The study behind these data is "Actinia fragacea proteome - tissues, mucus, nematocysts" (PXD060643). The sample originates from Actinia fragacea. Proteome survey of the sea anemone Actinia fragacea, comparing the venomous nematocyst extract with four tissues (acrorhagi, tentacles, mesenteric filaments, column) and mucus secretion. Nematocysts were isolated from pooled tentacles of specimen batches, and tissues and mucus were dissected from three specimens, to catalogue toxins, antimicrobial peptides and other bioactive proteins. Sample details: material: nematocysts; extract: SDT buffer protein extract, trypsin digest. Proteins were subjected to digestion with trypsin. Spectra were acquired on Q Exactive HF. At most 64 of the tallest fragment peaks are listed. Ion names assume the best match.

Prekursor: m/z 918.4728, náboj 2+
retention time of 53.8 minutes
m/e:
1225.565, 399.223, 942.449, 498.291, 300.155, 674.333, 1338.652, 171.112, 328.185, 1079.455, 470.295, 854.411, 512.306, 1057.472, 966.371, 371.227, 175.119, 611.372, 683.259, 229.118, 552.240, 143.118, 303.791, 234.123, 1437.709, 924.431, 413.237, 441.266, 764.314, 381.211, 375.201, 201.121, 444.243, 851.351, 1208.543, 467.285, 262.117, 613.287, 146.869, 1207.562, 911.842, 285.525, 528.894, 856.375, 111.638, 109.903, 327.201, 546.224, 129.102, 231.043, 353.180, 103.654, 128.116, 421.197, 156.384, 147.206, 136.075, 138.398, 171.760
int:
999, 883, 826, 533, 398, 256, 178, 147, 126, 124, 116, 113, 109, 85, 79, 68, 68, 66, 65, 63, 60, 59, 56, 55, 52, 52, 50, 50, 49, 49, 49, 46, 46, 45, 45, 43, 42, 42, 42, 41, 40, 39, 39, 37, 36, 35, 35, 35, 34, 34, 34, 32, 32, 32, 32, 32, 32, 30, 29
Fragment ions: 674.333 is y6, 942.449 is y9 +PGN, 1057.472 is y10 +D, 1225.565 is y12 +PA, 613.287 is y12++, 1338.652 is y13 +I, 1437.709 is y14 +V, 171.112 is b2 +AV, 300.155 is b3 +E, 399.223 is b4 +V, 498.291 is b5 +V, 611.372 is b6 +I, 129.102 is y1-H2O, 444.243 is y4-H2O, 924.431 is y9-H2O, 1207.562 is y12-H2O, 1208.543 is y12-NH3, 381.211 is b4-H2O, 143.118 is a2, 371.227 is a4, 470.295 is a5, 201.121 is internal VE-CO, 229.118 is internal VE, 328.185 is internal VEV, 441.266 is internal EVVI, 552.240 is internal PADPGN
Top hit: AVEVVIPADPGNPDSDIK (90%)
Formula: C80H130N20O29; Mass error: -0.1 ppm; Observed mass: 1834.931 Da